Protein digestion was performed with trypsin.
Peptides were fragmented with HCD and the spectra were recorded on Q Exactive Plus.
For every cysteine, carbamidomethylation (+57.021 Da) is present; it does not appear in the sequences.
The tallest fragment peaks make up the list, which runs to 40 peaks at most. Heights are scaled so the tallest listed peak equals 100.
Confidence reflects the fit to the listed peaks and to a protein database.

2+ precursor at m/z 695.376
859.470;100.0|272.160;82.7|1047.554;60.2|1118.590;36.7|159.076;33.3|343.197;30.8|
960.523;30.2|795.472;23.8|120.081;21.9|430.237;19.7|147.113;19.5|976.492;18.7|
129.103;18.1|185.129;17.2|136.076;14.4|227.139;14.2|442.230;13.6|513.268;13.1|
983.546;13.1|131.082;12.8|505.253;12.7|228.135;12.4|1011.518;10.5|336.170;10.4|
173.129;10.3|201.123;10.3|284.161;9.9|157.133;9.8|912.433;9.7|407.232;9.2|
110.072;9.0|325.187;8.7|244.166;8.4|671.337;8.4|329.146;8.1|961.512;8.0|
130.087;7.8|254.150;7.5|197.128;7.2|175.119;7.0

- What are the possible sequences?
  SALASTPNLQM[Oxidation]LK, 0.99

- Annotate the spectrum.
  [(147.113, "y_1"), (407.232, "y_3"), (859.470, "y_7"), (960.523, "y_8"), (1047.554, "y_9"), (1118.590, "y_10"), (159.076, "b_2"), (272.160, "b_3"), (343.197, "b_4"), (129.103, "y_1-H2O"), (130.087, "y_1-NH3"), (795.472, "y_7-CH4SO"), (983.546, "y_9-CH4SO"), (254.150, "b_3-H2O"), (325.187, "b_4-H2O"), (513.268, "b_6-H2O"), (131.082, "a_2"), (244.166, "a_3"), (157.133, "AL-CO internal"), (185.129, "AL internal"), (228.135, "NL internal")]

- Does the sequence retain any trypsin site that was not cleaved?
  There are none.